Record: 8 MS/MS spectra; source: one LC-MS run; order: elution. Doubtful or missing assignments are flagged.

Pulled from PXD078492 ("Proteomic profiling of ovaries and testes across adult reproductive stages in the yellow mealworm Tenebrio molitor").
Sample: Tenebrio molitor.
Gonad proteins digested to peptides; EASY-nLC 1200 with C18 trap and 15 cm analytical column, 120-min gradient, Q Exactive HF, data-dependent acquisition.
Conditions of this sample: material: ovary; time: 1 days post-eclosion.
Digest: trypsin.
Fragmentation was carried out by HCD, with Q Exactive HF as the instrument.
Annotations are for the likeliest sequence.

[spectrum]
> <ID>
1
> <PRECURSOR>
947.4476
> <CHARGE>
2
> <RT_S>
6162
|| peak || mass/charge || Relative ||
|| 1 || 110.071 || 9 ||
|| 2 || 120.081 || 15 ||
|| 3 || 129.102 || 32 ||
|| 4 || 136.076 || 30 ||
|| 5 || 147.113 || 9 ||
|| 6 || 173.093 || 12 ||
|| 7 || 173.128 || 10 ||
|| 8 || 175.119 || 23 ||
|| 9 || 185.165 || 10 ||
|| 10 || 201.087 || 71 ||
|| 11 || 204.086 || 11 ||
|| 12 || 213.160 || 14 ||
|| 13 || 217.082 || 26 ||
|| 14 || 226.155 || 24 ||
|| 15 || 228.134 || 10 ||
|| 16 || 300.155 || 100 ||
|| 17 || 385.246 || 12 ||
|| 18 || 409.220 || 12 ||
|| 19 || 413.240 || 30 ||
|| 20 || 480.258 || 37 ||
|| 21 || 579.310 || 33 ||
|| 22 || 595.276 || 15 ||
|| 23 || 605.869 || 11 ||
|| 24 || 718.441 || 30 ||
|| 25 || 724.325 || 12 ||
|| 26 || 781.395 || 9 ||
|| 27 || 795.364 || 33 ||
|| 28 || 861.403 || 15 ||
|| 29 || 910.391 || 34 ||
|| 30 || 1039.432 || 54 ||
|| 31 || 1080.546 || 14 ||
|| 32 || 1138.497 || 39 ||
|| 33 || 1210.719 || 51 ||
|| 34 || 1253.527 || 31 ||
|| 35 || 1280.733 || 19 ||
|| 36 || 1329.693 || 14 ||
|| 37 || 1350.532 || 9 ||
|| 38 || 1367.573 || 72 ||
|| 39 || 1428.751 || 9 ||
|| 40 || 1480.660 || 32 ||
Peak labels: 120.081 = imm F; 173.093 = a2; 175.119 = y1; 185.165 = int(VL-CO); 201.087 = b2; 213.160 = int(VL); 228.134 = int(LN); 300.155 = b3; 385.246 = a4; 409.220 = y3; 413.240 = b4; 480.258 = y4; 724.325 = y6; 795.364 = y7; 910.391 = y8; 1039.432 = y9; 1138.497 = y10; 1253.527 = y11; 1367.573 = y12; 1480.660 = y13
Assignment: AEVLLNDVEDAEDASFR selected as M+1
Estimated probability: 0.99
Matched intensity: 63%
Backbone bonds with an ion: 13 of 16
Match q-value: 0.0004
From protein: Laminin subunit alpha (GEV33_008053, A0A8J6HHA1)

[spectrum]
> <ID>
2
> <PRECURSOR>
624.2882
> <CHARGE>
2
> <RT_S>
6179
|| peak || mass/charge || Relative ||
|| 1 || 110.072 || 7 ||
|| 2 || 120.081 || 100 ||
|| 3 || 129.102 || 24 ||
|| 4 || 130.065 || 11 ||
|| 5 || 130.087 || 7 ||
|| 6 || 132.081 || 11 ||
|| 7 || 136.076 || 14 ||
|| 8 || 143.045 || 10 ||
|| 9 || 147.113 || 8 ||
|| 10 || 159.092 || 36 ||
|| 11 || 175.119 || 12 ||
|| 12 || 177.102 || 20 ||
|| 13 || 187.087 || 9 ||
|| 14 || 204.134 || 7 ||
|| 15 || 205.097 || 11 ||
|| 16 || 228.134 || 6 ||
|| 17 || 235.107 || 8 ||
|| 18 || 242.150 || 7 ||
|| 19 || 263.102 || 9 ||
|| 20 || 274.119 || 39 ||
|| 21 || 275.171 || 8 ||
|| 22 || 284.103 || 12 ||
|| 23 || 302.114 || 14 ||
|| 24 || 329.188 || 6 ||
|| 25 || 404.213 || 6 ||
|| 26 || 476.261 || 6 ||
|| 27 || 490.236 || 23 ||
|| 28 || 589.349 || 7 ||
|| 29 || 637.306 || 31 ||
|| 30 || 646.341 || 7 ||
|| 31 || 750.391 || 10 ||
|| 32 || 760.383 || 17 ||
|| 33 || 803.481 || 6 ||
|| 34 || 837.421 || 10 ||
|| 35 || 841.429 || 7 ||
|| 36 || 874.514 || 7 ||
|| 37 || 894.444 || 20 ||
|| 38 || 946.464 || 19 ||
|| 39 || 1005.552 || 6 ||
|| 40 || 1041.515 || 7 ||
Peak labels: 129.102 = y1-H2O; 130.087 = y1-NH3; 147.113 = y1; 159.092 = imm W; 274.119 = a2; 284.103 = b2-H2O; 302.114 = b2; 404.213 = y3; 646.341 = y5; 760.383 = y6; 946.464 = y7
Assignment: DWWNELE[Carbamidomethyl]AK
Estimated probability: 0.40
Other contenders: none of these [0.60]

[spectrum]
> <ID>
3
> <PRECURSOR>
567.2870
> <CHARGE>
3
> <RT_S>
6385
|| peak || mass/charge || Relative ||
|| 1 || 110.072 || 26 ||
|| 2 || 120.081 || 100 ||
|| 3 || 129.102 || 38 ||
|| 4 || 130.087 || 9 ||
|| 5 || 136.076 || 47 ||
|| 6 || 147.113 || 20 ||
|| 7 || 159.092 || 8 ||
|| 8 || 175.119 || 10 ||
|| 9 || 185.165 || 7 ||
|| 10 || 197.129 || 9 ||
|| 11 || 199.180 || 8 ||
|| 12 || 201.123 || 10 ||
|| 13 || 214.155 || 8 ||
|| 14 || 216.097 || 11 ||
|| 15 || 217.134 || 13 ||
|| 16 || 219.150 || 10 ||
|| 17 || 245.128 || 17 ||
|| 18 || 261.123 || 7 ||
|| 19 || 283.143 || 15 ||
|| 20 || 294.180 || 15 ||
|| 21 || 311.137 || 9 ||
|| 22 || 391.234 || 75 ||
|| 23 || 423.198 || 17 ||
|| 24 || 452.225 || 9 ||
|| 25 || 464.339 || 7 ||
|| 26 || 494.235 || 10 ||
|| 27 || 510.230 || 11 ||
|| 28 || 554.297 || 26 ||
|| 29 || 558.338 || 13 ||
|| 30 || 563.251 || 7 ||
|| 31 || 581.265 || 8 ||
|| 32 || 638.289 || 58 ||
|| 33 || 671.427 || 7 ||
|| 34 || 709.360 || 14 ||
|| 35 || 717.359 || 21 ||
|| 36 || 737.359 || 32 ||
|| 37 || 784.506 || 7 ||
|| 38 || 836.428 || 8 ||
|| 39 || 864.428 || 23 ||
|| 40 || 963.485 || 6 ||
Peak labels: 110.072 = imm H; 120.081 = imm F; 129.102 = y1-H2O; 130.087 = y1-NH3; 136.076 = imm Y; 147.113 = y1; 216.097 = int(SAG); 217.134 = int(PF-CO); 245.128 = int(PF); 261.123 = int(YP); 283.143 = int(FY-CO); 294.180 = y2; 311.137 = int(FY); 391.234 = y3; 423.198 = b3; 510.230 = b4; 554.297 = y4; 563.251 = b5-H2O; 581.265 = b5; 638.289 = b6; 709.360 = a7; 717.359 = y5; 737.359 = b7; 836.428 = b8; 864.428 = y6
Assignment: [Carbamidomethyl]-DIHSAGVVFYYPFK
Estimated probability: 0.60
Other contenders: DIH[Carbamidomethyl]SAGVVFYYPFK [0.10]; none of these [0.30]
Positional isomers that this scan does not fully resolve.

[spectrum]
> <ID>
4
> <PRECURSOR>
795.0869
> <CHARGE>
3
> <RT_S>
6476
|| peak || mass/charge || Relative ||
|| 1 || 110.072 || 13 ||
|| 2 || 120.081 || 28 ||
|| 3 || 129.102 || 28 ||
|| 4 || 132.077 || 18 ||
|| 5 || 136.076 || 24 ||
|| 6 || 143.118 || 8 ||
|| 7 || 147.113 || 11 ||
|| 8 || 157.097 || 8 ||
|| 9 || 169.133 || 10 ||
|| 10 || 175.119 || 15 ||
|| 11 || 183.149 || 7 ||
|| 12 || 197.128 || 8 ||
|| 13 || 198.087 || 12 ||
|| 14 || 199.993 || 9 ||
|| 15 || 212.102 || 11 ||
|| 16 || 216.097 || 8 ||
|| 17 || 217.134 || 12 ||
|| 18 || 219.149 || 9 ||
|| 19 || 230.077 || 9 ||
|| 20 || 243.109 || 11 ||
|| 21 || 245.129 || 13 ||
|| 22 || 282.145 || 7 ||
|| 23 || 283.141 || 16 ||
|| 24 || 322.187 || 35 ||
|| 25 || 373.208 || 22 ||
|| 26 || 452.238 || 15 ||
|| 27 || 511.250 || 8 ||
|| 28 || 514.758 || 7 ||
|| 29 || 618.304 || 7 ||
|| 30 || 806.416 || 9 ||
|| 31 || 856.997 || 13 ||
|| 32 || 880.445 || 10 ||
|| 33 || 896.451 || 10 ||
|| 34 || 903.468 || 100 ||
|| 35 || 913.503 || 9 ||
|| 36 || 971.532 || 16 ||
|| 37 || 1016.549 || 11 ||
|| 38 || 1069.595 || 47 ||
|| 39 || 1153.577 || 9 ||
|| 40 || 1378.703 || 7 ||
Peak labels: 120.081 = imm F; 175.119 = y1; 212.102 = int(NP); 230.077 = b2; 283.141 = int(PGQ); 322.187 = y2; 452.238 = y8++; 618.304 = b12-H2O++; 806.416 = y7; 896.451 = b8; 903.468 = y8; 971.532 = y18++; 1016.549 = y9
Assignment: DNPNDKLVVNSGLIPGQIADFR selected as M+1
Estimated probability: 0.90
Matched intensity: 45%
Backbone bonds with an ion: 8 of 21
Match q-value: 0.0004
From protein: Apolipophorin (GEV33_014302, A0A8J6LD42)

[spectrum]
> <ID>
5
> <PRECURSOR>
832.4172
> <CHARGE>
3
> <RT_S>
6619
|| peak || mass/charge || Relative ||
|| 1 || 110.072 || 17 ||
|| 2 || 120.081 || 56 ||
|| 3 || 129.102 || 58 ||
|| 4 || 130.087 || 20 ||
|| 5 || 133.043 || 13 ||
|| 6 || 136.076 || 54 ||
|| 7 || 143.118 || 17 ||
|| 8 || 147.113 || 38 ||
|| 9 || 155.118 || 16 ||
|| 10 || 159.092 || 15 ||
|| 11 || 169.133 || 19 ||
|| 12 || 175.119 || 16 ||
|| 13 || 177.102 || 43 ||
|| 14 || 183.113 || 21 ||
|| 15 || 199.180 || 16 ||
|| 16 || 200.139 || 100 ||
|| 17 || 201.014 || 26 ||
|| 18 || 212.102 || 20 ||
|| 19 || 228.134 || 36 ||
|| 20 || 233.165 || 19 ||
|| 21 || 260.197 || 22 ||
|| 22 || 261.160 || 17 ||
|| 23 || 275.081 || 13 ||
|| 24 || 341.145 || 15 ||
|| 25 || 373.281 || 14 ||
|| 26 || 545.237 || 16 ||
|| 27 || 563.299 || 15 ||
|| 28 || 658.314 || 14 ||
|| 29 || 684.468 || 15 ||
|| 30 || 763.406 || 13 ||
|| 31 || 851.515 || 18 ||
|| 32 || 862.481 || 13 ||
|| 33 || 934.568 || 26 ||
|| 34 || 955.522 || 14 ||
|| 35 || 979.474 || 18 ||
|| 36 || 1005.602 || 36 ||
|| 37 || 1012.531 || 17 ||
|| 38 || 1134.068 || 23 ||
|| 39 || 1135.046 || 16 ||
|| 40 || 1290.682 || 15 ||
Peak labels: 120.081 = imm F; 129.102 = y1-H2O; 130.087 = y1-NH3; 133.043 = imm C(cam); 147.113 = y1; 200.139 = a2; 212.102 = int(GGP); 228.134 = b2; 260.197 = y2; 373.281 = y3
Assignment: NIGGPVSIEC[Carbamidomethyl]IKEC[Carbamidomethyl]FGDSSALLK selected as M+1
Estimated probability: 0.60
Other contenders: none of these [0.40]

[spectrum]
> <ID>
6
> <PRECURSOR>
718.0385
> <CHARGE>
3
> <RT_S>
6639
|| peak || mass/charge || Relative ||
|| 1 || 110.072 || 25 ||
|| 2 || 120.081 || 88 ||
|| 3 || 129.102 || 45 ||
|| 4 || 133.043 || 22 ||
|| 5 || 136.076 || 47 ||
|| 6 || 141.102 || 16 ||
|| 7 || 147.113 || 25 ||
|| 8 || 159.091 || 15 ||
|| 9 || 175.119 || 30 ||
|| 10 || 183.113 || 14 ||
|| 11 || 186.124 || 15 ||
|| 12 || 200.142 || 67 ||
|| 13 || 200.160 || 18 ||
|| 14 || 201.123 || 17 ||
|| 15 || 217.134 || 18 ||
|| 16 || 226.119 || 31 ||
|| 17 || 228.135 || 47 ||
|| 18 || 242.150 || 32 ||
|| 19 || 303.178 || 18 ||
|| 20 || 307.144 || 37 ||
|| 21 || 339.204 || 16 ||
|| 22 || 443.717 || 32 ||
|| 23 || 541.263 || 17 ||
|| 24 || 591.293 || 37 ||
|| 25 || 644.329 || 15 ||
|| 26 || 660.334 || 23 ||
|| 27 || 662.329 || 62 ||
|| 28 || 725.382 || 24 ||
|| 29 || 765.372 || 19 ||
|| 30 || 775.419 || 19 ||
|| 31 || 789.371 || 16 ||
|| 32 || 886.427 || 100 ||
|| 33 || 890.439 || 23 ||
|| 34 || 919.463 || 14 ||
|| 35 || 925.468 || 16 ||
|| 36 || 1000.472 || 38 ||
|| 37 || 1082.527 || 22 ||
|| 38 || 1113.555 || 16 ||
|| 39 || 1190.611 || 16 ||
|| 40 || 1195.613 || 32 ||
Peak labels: 175.119 = y1; 303.178 = y2; 339.204 = int(PQI); 443.717 = y7++; 541.263 = int(PQISD); 660.334 = y5; 789.371 = y6; 886.427 = y7; 925.468 = b9; 1000.472 = y8; 1113.555 = y9
Assignment: EAPQISDLALLNPEEVEQR selected as M+1
Estimated probability: 0.90
Matched intensity: 27%
Backbone bonds with an ion: 8 of 18
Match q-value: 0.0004
From protein: NADH dehydrogenase [ubiquinone] iron-sulfur protein 4, mitochondrial (GEV33_010395, A0A8J6HD02)

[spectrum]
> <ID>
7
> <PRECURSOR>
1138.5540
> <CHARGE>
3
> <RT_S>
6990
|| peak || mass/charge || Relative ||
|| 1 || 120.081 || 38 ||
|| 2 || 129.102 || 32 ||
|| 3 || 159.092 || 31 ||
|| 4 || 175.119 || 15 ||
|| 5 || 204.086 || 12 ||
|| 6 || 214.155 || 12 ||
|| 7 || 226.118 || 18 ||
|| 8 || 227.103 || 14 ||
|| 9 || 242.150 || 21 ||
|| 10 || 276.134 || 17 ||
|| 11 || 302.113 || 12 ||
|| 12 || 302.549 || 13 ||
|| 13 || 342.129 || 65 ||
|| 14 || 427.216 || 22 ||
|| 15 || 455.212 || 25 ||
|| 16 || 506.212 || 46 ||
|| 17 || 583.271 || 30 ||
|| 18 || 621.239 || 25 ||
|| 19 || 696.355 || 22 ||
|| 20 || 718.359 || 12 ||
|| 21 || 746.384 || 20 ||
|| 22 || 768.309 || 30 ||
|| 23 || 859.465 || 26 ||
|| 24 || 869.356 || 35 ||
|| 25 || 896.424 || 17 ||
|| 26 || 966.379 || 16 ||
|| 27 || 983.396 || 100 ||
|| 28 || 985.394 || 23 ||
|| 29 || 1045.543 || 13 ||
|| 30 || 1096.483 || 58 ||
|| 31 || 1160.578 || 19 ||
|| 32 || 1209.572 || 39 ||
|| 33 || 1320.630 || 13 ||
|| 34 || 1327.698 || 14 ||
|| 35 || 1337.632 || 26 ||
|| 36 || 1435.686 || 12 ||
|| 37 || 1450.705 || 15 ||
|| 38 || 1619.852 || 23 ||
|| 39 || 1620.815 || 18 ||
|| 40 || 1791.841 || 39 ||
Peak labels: 120.081 = imm F; 159.092 = imm W; 175.119 = y1; 214.155 = int(QL-CO); 227.103 = int(PE); 242.150 = int(QL); 276.134 = int(FQ); 302.113 = y5-H2O++; 342.129 = int(PED); 455.212 = int(PEDI); 506.212 = y4; 583.271 = int(PEDIQ); 621.239 = y5; 696.355 = int(PEDIQL); 718.359 = b11++; 746.384 = b6; 768.309 = y6; 859.465 = b7; 869.356 = y7; 896.424 = y15++; 966.379 = y8-NH3; 983.396 = y8; 1045.543 = b8; 1096.483 = y9; 1160.578 = b9; 1209.572 = y10; 1337.632 = y11; 1435.686 = b11; 1450.705 = y12; 1791.841 = y15
Assignment: IKQNFDIWDFQLAPEDIQLINTFDC[Carbamidomethyl]NGR selected as M+3
Estimated probability: 0.98
Matched intensity: 82%
Backbone bonds with an ion: 16 of 27
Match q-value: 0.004
From protein: NADP-dependent oxidoreductase domain-containing protein (GEV33_014433, A0A8J6L751)

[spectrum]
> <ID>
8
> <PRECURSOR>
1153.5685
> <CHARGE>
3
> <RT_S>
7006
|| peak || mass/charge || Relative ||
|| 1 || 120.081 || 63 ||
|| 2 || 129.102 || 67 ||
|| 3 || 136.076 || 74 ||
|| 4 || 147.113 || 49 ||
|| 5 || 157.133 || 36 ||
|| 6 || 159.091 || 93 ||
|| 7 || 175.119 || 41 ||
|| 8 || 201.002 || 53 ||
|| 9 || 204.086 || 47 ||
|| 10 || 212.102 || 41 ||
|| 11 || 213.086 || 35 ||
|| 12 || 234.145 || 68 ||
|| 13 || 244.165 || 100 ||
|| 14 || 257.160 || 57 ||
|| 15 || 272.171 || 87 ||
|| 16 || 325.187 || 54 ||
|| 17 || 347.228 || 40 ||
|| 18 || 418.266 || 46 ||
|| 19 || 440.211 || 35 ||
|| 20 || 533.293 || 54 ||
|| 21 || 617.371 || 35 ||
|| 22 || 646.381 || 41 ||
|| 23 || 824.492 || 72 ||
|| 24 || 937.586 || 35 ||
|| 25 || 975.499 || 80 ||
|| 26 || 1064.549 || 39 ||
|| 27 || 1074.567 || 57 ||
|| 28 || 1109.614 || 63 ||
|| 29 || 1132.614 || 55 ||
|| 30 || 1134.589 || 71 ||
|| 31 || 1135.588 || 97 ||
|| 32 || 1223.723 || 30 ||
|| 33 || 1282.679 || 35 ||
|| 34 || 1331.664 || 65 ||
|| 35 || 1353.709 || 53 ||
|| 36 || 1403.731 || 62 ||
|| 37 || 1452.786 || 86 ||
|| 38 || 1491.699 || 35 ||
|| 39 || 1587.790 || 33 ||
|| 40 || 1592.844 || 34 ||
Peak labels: 120.081 = imm F; 129.102 = y1-H2O; 147.113 = y1; 157.133 = a2; 159.091 = imm W; 234.145 = y2; 244.165 = a3; 325.187 = b4-H2O; 347.228 = y3; 418.266 = y4; 533.293 = y5; 646.381 = y6; 975.499 = y9; 1074.567 = y10; 1282.679 = b13; 1331.664 = y12; 1353.709 = b14; 1452.786 = b15; 1491.699 = y13
Assignment: AISAAELSALHFAAVWAEQC[Carbamidomethyl]EQVDDVLDALSK selected as M+1
Estimated probability: 0.85
Other contenders: none of these [0.15]
Matched intensity: 51%
Backbone bonds with an ion: 13 of 31
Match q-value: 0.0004
From protein: Glutaredoxin 3 (GEV33_008306, A0A8J6HH19)